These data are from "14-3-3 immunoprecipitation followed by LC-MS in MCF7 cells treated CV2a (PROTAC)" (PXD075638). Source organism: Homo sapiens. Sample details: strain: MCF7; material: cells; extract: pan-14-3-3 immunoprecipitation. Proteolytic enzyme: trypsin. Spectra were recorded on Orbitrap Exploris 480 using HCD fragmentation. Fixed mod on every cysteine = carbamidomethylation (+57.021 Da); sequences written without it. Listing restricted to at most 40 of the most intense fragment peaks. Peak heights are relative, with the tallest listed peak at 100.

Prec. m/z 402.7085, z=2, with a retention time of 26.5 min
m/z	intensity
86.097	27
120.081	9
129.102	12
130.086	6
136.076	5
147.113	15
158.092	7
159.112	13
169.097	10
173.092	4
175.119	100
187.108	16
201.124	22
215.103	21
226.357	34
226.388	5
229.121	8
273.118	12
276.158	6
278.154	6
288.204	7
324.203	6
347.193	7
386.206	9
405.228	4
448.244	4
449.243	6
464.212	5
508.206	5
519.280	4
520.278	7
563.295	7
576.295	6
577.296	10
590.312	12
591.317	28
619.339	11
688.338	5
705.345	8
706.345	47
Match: VDAATAEK
Reliability: very strong
Modified residues: none | Formula: C33H57N9O14 | Theoretical neutral mass: 803.4025 Da | Share of listed intensity explained: 21% | Bonds covered: 7 of 7 | From protein: Immunoglobulin G-binding protein G (spg, P06654) | Residues: 247-254 | Protein's organism: Streptococcus sp. | Observed mass: 803.402 Da
What each peak is: y1 147.113, y2 276.158, y3 347.193, y4 448.244, y5 519.280, y6 590.312, y7 705.345, b2 215.103, y1-H2O 129.102, y1-NH3 130.086, a2 187.108